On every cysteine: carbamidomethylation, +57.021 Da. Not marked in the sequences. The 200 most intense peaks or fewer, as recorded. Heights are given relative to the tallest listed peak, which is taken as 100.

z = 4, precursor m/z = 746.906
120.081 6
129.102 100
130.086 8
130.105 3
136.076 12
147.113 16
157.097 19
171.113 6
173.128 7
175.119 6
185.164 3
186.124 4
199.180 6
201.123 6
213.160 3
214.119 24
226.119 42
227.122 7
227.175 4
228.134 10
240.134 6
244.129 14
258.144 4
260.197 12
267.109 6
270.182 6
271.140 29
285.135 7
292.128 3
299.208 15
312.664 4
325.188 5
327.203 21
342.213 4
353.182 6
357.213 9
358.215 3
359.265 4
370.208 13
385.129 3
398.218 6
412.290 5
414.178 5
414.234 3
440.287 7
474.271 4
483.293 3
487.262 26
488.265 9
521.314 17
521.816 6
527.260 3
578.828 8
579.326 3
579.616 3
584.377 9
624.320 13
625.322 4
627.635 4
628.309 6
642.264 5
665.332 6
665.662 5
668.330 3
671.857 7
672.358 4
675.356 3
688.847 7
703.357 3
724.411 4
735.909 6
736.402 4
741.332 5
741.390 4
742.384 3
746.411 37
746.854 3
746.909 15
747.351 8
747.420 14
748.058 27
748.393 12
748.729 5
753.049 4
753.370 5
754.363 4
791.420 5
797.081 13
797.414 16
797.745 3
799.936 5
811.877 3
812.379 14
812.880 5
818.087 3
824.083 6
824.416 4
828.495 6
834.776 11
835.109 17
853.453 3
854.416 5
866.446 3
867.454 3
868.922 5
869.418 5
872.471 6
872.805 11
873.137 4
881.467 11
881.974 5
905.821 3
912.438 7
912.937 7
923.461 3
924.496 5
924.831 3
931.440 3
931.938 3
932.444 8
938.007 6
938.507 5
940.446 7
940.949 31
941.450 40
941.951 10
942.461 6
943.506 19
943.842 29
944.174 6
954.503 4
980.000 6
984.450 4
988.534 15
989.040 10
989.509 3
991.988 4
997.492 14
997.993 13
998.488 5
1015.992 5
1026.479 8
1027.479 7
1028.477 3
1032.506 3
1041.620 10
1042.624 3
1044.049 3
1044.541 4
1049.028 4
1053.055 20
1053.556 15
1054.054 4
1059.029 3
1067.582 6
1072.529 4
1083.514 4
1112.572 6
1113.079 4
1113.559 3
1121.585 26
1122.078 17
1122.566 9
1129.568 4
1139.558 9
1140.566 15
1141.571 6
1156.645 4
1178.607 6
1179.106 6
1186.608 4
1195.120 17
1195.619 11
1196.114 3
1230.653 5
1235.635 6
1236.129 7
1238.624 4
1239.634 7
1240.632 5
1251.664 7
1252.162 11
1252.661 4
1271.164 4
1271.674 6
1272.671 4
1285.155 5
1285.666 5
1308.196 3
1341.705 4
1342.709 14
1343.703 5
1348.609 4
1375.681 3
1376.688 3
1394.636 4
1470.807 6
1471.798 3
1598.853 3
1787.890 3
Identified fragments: 120.081 -> immonium F, 129.102 -> a1+, 130.086 -> y1-NH3+, 130.105 -> a1+ M+1, 136.076 -> immonium Y, 147.113 -> y1+, 157.097 -> b1+, 185.164 -> internal-VI-CO, 186.124 -> a2+, 199.180 -> internal-IL-CO, 213.160 -> internal-VI, 214.119 -> b2+, 226.119 -> internal-PQ, 227.122 -> internal-PQ M+1, 227.175 -> internal-IL, 228.134 -> internal-QV, 260.197 -> y2+, 267.109 -> internal-HE, 270.182 -> internal-GVI, 271.140 -> b3+, 285.135 -> internal-FH, 292.128 -> internal-YQ, 325.188 -> internal-PQV, 327.203 -> internal-GGVI, 342.213 -> a4+, 359.265 -> y3+, 370.208 -> b4+, 398.218 -> internal-LFH, 414.178 -> internal-FHE, 483.293 -> b5+, 521.314 -> y9++, 521.816 -> y9++ M+1, 527.260 -> internal-LFHE, 578.828 -> y10++, 579.326 -> y10++ M+1, 584.377 -> y5+, 671.857 -> y12++, 672.358 -> y12++ M+1, 735.909 -> y13++, 746.909 -> parent++++, 791.420 -> y14-NH3++, 797.081 -> y20+++, 797.414 -> y20+++ M+1, 797.745 -> y20+++ M+2, 799.936 -> y14++, 828.495 -> y7+, 834.776 -> y21+++, 835.109 -> y21+++ M+1, 872.471 -> y22+++, 872.805 -> y22+++ M+1, 873.137 -> y22+++ M+2, 881.467 -> y15++, 881.974 -> y15++ M+1, 924.496 -> y24+++, 924.831 -> y24+++ M+1, 938.007 -> y16++, 938.507 -> y16++ M+1, 943.506 -> y25+++, 943.842 -> y25+++ M+1, 944.174 -> y25+++ M+2, 988.534 -> y17++, 989.040 -> y17++ M+1, 1041.620 -> y9+, 1042.624 -> y9+ M+1, 1044.049 -> y18-H2O++, 1044.541 -> y18-H2O++ M+1, 1053.055 -> y18++, 1053.556 -> y18++ M+1, 1054.054 -> y18++ M+2, 1112.572 -> y19-H2O++, 1113.079 -> y19-H2O++ M+1, 1121.585 -> y19++, 1122.078 -> y19++ M+1, 1156.645 -> y10+, 1186.608 -> y20-NH3++, 1195.120 -> y20++, 1195.619 -> y20++ M+1, 1196.114 -> y20++ M+2, 1251.664 -> y21++, 1252.162 -> y21++ M+1, 1252.661 -> y21++ M+2, 1308.196 -> y22++, 1342.709 -> y12+, 1343.703 -> y12+ M+1, 1470.807 -> y13+, 1471.798 -> y13+ M+1, 1598.853 -> y14+
Shortlist:
1. [Carbamyl]-IGGVILFHETLYQKADDGRPFPQVIK (prob. 0.99)
Modifications: carbamylation on the N-terminus; Theoretical neutral mass: 2983.5920 Da; Share of listed intensity explained: 54%; Protein: Fructose-bisphosphate aldolase A (ALDOA, P04075); Residues: 74-99; Neutral mass: 2983.595 Da; Residues whose order the peaks leave open: A15-D16, G18-R19, P20-F21, P22-Q23

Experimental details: Biological source: Homo sapiens. Sample conditions: clinical group: histologically normal; time: adult; material: natural killer cells; extract: basic reversed-phase peptide fractionation; method: basic reversed-phase fractionation, LTQ Orbitrap Elite; fraction: 09. How were the ions fragmented? By HCD.